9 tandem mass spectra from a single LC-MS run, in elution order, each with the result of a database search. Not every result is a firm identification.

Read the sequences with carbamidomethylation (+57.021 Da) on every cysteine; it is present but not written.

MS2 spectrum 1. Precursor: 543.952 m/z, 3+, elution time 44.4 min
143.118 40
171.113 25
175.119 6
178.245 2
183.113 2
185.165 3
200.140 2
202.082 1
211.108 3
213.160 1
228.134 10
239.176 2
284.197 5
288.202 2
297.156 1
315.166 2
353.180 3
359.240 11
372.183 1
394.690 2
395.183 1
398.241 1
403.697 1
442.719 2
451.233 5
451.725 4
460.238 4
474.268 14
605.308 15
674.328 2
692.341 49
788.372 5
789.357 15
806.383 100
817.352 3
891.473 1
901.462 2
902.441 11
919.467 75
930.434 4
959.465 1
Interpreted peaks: 789.357 is y6, 902.441 is y7, 451.725 is y7^2, 674.328 is y5, 442.719 is y7-H2O^2, 395.183 is y6^2
Match: QFPGVKALDKVDFK with a potassium ion in place of a proton (+37.956 Da) (unlocalised) - doubtful

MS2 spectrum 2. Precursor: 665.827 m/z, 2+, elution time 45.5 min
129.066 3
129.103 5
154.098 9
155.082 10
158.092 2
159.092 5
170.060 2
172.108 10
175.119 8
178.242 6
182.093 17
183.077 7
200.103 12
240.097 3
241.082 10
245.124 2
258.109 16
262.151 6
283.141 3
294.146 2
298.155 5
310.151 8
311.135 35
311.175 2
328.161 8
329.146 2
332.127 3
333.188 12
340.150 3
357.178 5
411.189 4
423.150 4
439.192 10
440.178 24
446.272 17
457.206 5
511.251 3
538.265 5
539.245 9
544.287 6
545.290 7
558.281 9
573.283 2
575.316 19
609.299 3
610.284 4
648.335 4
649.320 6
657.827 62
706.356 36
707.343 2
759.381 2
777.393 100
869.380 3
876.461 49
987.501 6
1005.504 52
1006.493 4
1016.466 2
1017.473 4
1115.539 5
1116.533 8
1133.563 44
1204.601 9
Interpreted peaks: 1005.504 is b10-CH4SO, 311.135 is b3-NH3, 440.178 is b4-NH3, 182.093 is b2-H2O, 446.272 is y4, 333.188 is y3, 200.103 is b2, 439.192 is b4-H2O, 172.108 is a2, 539.245 is b5-NH3, 310.151 is b3-H2O, 175.119 is y1, 328.161 is b3, 183.077 is b2-NH3, 262.151 is y2, 457.206 is b4, 538.265 is b5-H2O, 357.178 is internal-QEV, 610.284 is b6-NH3, 609.299 is b6-H2O, 329.146 is internal-AQE, 158.092 is y1-NH3, 245.124 is y2-NH3
Match: QAQEVAM[+15.9949]E[-18.0106]IASR - leaning

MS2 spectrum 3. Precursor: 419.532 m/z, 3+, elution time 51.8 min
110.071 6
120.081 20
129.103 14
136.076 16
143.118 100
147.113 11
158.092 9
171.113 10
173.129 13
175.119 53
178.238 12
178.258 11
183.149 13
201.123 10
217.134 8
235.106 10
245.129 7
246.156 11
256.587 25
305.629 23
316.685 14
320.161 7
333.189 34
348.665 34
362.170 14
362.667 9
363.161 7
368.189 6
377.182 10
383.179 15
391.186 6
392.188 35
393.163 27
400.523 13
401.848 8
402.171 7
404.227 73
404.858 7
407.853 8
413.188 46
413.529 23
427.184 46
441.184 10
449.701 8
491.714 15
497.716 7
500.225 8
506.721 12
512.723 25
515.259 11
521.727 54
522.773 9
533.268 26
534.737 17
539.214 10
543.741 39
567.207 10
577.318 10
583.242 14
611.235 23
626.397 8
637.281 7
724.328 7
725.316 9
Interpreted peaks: 143.118 is a2, 404.227 is y4, 175.119 is y1, 543.741 is y10^2, 333.189 is y3, 533.268 is y5, 413.529 is precursor-H2O^3, 611.235 is b6, 534.737 is y10-H2O^2, 491.714 is y9-NH3^2, 583.242 is a6, 400.523 is y11^3, 173.129 is internal-IS-CO, 515.259 is y5-H2O, 246.156 is y2, 201.123 is internal-IS, 171.113 is b2, 441.184 is y8-NH3^2, 158.092 is y1-NH3, 449.701 is y8^2, 500.225 is y9^2
Match: GISTDVLEASAR and a calcium ion in place of two protons (+37.947 Da), position not fixed by the fragments - fairly confident

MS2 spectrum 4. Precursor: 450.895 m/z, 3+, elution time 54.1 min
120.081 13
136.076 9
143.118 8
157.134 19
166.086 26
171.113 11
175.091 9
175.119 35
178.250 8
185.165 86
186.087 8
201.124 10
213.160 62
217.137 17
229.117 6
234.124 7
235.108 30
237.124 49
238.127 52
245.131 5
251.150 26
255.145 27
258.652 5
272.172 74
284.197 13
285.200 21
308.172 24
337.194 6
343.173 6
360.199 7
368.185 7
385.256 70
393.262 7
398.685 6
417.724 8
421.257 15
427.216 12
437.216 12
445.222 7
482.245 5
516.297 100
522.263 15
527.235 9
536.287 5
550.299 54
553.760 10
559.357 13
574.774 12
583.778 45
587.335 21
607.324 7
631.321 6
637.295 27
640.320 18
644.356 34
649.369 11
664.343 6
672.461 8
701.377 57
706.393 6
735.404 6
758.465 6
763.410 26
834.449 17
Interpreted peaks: 583.778 is y10^2, 175.119 is y1, 157.134 is a2, 640.320 is y11^2, 427.216 is y11^3, 574.774 is y10-H2O^2, 527.235 is y9^2, 360.199 is y3, 445.222 is precursor-NH3^3, 631.321 is y11-H2O^2, 343.173 is y3-NH3, 398.685 is y7^2
Match: ALLQEGLVENAR plus a calcium ion in place of two protons (+37.947 Da), site not determined - tentative

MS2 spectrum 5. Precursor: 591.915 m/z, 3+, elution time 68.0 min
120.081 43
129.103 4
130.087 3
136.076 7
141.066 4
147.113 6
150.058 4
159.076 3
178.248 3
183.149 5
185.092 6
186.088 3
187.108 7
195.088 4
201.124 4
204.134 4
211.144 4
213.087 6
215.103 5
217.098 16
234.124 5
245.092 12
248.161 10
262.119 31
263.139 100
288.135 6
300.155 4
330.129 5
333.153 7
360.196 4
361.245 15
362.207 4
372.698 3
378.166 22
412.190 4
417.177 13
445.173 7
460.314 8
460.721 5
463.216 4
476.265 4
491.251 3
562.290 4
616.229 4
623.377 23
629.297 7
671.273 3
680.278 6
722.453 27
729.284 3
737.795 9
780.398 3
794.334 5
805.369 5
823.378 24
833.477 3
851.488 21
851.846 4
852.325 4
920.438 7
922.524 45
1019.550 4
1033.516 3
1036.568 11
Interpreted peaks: 120.081 is imm(F), 737.795 is y13^2, 187.108 is y2-NH3, 136.076 is imm(Y), 147.113 is y1, 680.278 is y12^2, 794.334 is y14^2, 129.103 is y1-H2O, 851.846 is y15^2, 204.134 is y2, 300.155 is b3, 130.087 is y1-NH3, 159.076 is a2, 729.284 is y13-NH3^2, 671.273 is y12-H2O^2
Match: ADIDYGFAEANTTYGK + a calcium ion in place of two protons (+37.947 Da) (site open) - tentative

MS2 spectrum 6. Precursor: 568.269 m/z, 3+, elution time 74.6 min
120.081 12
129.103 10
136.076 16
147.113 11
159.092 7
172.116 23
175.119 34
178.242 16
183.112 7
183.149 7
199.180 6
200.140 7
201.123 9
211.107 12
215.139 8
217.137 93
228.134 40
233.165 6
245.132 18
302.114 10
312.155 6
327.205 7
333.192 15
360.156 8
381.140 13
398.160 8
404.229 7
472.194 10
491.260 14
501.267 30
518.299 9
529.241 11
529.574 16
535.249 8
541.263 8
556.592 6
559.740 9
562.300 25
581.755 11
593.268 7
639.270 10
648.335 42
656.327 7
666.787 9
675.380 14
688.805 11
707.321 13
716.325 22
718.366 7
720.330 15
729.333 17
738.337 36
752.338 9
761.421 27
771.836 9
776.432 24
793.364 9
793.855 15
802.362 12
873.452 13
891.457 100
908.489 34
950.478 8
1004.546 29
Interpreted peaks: 228.134 is b2, 738.337 is y12^2, 175.119 is y1, 501.267 is y4-NH3, 729.333 is y12-H2O^2, 136.076 is imm(Y), 793.855 is y13-NH3^2, 802.362 is y13^2, 211.107 is b2-NH3, 688.805 is y11^2, 639.270 is y10^2, 793.364 is y13-H2O^2, 518.299 is y4, 535.249 is y13^3, 327.205 is b3, 200.140 is a2
Match: VQVVDSYNLETLER and a calcium ion in place of two protons (+37.947 Da), position not fixed by the fragments - tentative

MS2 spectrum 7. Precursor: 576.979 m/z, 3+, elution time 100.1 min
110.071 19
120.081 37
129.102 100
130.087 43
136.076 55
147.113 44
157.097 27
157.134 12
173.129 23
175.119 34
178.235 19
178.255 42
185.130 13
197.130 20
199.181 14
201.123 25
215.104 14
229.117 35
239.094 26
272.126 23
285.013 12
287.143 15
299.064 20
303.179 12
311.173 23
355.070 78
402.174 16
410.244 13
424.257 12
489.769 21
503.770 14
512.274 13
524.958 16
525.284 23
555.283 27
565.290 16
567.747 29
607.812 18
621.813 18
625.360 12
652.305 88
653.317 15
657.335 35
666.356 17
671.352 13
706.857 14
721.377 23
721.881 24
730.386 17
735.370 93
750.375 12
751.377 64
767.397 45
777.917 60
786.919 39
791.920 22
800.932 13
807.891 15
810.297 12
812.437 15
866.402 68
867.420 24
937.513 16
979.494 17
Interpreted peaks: 129.102 is a2, 777.917 is y15-H2O^2, 147.113 is y1, 130.087 is y1-NH3, 786.919 is y15^2, 157.097 is b2, 721.881 is y14-H2O^2 iso1, 721.377 is y14-H2O^2
Match: GVLQDLALPPEAVAGIK and a calcium ion in place of two protons (+37.947 Da), position not fixed by the fragments - tentative

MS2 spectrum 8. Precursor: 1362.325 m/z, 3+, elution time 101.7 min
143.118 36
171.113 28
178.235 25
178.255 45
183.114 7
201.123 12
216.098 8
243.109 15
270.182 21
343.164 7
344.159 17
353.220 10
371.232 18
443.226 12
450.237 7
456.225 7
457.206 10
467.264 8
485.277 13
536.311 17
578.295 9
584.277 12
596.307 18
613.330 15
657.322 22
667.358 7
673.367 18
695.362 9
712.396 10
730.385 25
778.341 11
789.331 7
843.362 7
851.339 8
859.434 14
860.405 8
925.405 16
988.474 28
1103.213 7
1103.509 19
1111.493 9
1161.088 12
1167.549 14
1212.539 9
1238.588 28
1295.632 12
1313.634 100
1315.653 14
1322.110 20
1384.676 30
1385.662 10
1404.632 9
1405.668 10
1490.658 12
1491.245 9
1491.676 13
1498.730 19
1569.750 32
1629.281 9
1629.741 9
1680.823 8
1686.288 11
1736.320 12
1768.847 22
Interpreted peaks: 1313.634 is y11, 143.118 is a2, 1569.750 is y14, 1384.676 is y12, 171.113 is b2, 988.474 is y8, 730.385 is y6, 1768.847 is y16, 657.322 is y11^2, 270.182 is b3, 1498.730 is y13, 1103.509 is y9, 673.367 is y5, 596.307 is b6-NH3, 371.232 is b4, 536.311 is y4, 344.159 is internal-TNQ, 613.330 is b6, 243.109 is internal-NQ, 859.434 is y7, 485.277 is b5, 1295.632 is y11-H2O, 443.226 is internal-VTNQ, 201.123 is internal-VT, 1686.288 is y29^2, 1385.662 is b25^2, 457.206 is internal-NQVD, 712.396 is b7, 353.220 is b4-H2O, 695.362 is b7-NH3, 1404.632 is y24^2, 216.098 is internal-TN, 467.264 is b5-H2O, 343.164 is internal-QVD, 183.114 is internal-VT-H2O
Match: GIVTNQVDYLTADEEDKYFIAQANAPLDEEGHFLEK with an M+2 precursor - confident
Chemical formula: C182H272N44O63
Backbone bonds with an ion: 18 of 35
Residues whose order the peaks leave open: G1-I2, D8-A12, D13-I20, A21-Q22, P26-L27, F33-K36

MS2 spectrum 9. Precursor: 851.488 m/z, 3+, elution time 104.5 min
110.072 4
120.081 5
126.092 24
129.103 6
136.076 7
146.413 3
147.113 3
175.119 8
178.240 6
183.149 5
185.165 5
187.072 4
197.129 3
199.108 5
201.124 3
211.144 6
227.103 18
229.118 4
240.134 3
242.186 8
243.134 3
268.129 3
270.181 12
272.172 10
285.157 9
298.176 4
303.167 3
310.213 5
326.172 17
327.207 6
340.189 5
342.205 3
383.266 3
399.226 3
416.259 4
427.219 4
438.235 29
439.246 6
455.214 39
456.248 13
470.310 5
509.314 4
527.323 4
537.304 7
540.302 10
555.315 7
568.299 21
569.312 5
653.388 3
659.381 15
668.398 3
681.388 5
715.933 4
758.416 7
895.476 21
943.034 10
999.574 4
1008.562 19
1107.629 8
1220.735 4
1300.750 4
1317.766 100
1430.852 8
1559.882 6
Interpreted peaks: 1317.766 is y11, 455.214 is internal-PEVE, 438.235 is b4-H2O, 126.092 is imm(K(ac)-NH3), 568.299 is internal-PEVEI, 895.476 is y7, 1008.562 is y8, 227.103 is internal-PE, 326.172 is internal-PEV, 659.381 is y11^2, 456.248 is b4, 270.181 is internal-VK[+42.0106], 943.034 is y16^2, 1107.629 is y9, 242.186 is internal-VK[+42.0106]-CO, 1430.852 is y12, 175.119 is y1, 758.416 is y6, 555.315 is b5, 537.304 is b5-H2O, 211.144 is internal-LP, 1559.882 is y13, 310.213 is internal-VLP, 199.108 is internal-PE-CO, 183.149 is internal-LP-CO, 340.189 is internal-LPE, 229.118 is internal-EV, 1300.750 is y11-NH3, 527.323 is a5, 999.574 is y17^2, 187.072 is b2, 715.933 is y12^2, 110.072 is imm(H), 416.259 is y3, 268.129 is b3-H2O, 668.398 is b6, 201.124 is internal-EV-CO, 342.205 is internal-VEI, 243.134 is internal-EI, 383.266 is internal-K[+42.0106]VL
Match: EGVK[+42.0106]VLPEVEIPLVIHVNELQR - fairly confident
Chemical formula: C116H194N30O34
Backbone bonds with an ion: 13 of 21
Residues whose order the peaks leave open: E1-G2, V3-K4, P7-V9, P12-L13, V17-E19, L20-Q21

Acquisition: Species: Moorella thermoacetica ATCC 39073. The sample: strain: ATCC 39073. Digestion protease: trypsin. Spectra were recorded on Orbitrap Fusion Lumos using HCD fragmentation.